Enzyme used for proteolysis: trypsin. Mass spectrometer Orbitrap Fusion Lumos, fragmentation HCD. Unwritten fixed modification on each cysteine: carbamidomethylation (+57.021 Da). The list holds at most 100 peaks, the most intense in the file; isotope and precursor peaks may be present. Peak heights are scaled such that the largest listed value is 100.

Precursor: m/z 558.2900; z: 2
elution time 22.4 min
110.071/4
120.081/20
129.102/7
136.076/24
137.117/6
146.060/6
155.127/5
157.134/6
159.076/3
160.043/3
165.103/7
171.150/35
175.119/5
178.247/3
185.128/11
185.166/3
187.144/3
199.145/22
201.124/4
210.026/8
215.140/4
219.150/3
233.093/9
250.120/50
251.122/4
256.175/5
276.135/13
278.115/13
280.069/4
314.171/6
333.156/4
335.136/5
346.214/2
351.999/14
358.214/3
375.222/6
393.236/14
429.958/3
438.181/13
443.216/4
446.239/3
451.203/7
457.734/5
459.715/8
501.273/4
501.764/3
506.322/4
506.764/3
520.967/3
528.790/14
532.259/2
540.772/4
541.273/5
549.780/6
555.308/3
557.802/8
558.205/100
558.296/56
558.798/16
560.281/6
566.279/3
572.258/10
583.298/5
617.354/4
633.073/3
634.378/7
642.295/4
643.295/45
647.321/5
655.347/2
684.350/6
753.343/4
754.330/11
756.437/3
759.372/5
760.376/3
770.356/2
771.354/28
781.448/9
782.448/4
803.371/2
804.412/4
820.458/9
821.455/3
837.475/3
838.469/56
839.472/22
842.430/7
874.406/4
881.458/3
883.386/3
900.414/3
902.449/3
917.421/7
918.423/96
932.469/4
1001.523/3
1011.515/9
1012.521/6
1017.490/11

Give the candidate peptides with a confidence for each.
1. NYGFQIHTK(+8.01) (very strong, 99%)

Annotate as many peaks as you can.
838.47 (y7) | 558.30 (precursor++) | 250.12 (a2) | 136.08 (immonium Y) | 839.47 (y7 isotope) | 120.08 (immonium F) | 558.80 (precursor++ isotope) | 393.24 (y3) | 278.12 (b2) | 781.45 (y6) | 820.46 (y7-H2O) | 634.38 (y5) | 375.22 (y3-H2O) | 549.78 (precursor-NH3++) | 137.12 (y1-H2O) | 256.18 (y2) | 335.14 (b3) | 155.13 (y1) | 617.35 (y5-NH3) | 251.12 (a2 isotope) | 506.32 (y4) | 782.45 (y6 isotope) | 501.27 (y8++) | 110.07 (immonium H) | 333.16 (internal GFQ) | 821.46 (y7-H2O isotope) | 446.24 (internal GFQI)

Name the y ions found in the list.
y1, y2, y3, y4, y5, y6, y7 and y8.

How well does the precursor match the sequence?
The calculated m/z is 558.2898, so the error is +0.3 ppm.

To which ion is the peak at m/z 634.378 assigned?
m/z 634.378 is labelled y5, which refers to the last 5 residues (QIHTK), charge 1+.

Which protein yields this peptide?
TRIO and F-actin-binding protein (TRIOBP, Q9H2D6), residues 1853 to 1861; number of other genes with the same peptide: 1.